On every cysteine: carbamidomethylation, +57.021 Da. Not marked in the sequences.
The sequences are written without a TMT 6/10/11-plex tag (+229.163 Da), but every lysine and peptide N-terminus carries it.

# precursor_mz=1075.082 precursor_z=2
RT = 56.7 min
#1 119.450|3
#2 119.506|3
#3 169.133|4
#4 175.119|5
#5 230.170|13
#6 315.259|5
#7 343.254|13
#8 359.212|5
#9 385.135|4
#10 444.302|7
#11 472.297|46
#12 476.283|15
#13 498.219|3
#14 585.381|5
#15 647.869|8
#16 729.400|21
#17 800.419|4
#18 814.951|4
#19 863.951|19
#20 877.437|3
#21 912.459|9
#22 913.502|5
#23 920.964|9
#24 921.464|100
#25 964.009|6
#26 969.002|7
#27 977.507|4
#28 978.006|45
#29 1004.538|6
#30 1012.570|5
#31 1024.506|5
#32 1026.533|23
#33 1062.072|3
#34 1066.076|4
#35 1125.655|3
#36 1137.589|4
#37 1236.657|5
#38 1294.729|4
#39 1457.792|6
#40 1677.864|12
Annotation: y1+ (175.119) | cleaved tag (230.170) | a1+ (315.259) | b1+ (343.254) | a2+ (444.302) | b2+ (472.297) | y4+ (476.283) | b5+ (800.419) | y9+ (877.437) | b6+ (913.502) | b7+ (1012.570) | y10+ (1024.506) | prec-H2O++ (1066.076) | b8+ (1125.655) | y11+ (1137.589) | y12+ (1236.657) | y16+ (1677.864)
Likeliest peptide: LEPCAIVIFGATGDLTSR
Est. probability: 99%
Mods: only the fixed ones
Chemical formula: C92[13C]4H158N23[15N]O29S
Monoisotopic mass: 2148.1452 Da
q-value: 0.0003
Source protein: Glucose-6-phosphate 1-dehydrogenase (zwf, A0A6P1ZBF2)

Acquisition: Sample from Oceanidesulfovibrio marinus. Sample details: run type: fraction series; strain: CS1; material: cells. Digestion of the proteins employed trypsin. Instrument used: Q Exactive Plus. Fragmentation used: HCD.